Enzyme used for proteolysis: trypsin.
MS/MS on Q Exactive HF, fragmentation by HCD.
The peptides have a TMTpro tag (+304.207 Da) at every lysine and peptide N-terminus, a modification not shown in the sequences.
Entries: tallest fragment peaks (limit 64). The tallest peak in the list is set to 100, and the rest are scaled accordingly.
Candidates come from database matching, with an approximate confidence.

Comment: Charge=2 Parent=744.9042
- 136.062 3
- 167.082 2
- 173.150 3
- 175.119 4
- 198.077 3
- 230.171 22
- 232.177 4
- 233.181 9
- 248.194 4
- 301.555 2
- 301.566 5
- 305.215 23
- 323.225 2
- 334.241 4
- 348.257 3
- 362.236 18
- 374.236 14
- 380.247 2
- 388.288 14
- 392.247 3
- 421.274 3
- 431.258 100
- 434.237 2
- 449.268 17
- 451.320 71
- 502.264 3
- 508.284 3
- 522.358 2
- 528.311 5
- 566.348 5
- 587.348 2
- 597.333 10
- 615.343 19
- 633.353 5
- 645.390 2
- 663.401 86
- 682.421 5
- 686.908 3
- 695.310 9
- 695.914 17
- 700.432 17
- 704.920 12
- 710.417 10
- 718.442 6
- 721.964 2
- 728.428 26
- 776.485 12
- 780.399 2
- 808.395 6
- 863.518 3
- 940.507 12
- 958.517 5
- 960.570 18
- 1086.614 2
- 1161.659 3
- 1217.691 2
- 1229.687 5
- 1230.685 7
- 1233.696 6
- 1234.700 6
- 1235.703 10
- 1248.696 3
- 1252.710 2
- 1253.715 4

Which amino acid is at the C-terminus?
Lysine [K].

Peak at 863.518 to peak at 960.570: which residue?
The spacing of 97.052 matches proline (P), whose residue mass is 97.053.

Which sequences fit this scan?
GS(ph)PSLPDK
Conf.: 0.99
Alternative assignments: -

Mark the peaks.
whole tag 305.22
a1+ 334.24
b1+ 362.24
b2-H3PO4+ 431.26
y1+ 451.32
b3-H3PO4+ 528.31
y2+ 566.35
b4-H3PO4+ 615.34
y3-H2O+ 645.39
y3+ 663.40
b4-H2O+ 695.31
parent-H3PO4++ 695.91
b5-H3PO4+ 728.43
y4+ 776.49
b5-H2O+ 808.40
y5+ 863.52
b7-H3PO4+ 940.51
y6+ 960.57

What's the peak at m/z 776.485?
m/z 776.485, ion y4+, the last 4 residues (LPDK), charge 1+.

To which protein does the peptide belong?
Dedicator of cytokinesis protein 3 (Dock3, Q8CIQ7), residues 1762 to 1769.

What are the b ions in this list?
b1.

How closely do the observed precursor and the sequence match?
The error is +3.8 ppm, given a calculated m/z of 744.9014.